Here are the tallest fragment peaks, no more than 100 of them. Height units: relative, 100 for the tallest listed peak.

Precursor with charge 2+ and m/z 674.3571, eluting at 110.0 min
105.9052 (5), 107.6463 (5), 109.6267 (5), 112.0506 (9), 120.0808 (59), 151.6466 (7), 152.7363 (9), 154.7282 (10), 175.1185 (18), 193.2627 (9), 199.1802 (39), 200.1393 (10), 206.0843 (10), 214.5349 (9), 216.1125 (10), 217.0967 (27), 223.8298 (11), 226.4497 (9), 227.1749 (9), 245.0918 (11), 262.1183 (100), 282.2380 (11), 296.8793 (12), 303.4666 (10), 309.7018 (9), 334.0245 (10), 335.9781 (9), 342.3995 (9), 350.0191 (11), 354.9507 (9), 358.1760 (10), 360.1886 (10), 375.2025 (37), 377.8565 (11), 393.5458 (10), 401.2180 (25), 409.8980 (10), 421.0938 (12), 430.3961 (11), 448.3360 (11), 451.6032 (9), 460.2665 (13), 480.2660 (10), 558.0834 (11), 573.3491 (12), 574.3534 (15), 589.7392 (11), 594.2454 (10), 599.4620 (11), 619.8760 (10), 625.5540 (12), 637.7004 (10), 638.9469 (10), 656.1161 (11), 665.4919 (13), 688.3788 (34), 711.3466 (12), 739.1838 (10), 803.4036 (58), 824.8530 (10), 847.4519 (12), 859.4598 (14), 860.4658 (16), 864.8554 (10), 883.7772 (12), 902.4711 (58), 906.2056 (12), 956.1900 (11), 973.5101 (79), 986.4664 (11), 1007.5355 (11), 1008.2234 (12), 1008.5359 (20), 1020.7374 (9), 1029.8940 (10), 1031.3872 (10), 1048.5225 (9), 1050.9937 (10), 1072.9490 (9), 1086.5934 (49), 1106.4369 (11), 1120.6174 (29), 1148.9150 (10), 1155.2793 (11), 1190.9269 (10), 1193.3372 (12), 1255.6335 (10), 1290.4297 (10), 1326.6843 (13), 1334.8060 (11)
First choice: FNLAVDDIWVR
Posterior probability: 0.99
Mods: none; Formula: C63H94N16O17; Monoisotopic mass: 1346.6983 Da; Bonds covered: 8 of 10; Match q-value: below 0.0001; Measured neutral mass: 1346.700 Da
Fragment assignments: {"175.1185": "y1", "460.2665": "y3", "573.3491": "y4", "688.3788": "y5", "803.4036": "y6", "902.4711": "y7", "973.5101": "y8", "1086.5934": "y9", "262.1183": "b2", "375.2025": "b3", "245.0918": "b2-17", "358.1760": "b3-17", "120.0808": "imm. F"}

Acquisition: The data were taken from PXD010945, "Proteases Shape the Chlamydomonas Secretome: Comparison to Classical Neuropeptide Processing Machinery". Sample source (organism): Chlamydomonas reinhardtii. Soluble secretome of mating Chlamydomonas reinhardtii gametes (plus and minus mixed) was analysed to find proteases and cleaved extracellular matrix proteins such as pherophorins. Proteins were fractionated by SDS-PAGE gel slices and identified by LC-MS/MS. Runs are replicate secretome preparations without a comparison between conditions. Experimental condition: material: soluble secretome of mating gametes; extract: SDS-PAGE gel slice, tryptic digest. Peptides were generated by digestion with trypsin. Acquisition instrument: Orbitrap Fusion.